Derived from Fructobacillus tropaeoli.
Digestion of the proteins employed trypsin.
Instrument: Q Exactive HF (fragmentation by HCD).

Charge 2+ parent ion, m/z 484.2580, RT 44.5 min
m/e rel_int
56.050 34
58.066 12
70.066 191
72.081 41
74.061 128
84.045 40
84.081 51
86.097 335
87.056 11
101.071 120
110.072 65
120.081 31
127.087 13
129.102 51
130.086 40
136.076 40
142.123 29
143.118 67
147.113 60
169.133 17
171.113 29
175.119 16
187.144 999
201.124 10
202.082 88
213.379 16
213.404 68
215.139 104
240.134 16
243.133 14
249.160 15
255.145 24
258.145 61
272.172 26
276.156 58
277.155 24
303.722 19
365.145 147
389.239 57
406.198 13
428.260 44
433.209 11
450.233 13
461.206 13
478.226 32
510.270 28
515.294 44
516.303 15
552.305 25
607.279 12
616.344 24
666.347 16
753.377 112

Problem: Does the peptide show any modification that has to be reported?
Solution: Modifications to report: none.

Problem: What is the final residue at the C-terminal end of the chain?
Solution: K, lysine.

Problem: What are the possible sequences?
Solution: TLSNYLEK - firm

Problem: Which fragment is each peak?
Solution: 147.113 y1 | 276.156 y2 | 389.239 y3 | 552.305 y4 | 666.347 y5 | 753.377 y6 | 215.139 b2 | 129.102 y1-H2O | 130.086 y1-NH3 | 258.145 y2-H2O | 74.061 a1 | 187.144 a2 | 201.124 int(LS) | 202.082 int(SN) | 243.133 int(LE) | 249.160 int(YL-CO) | 277.155 int(YL) | 365.145 int(SNY) | 406.198 int(YLE) | 84.045 imm(E-H2O) | 84.081 imm(K-NH3) | 86.097 imm(L/I) | 87.056 imm(N) | 136.076 imm(Y)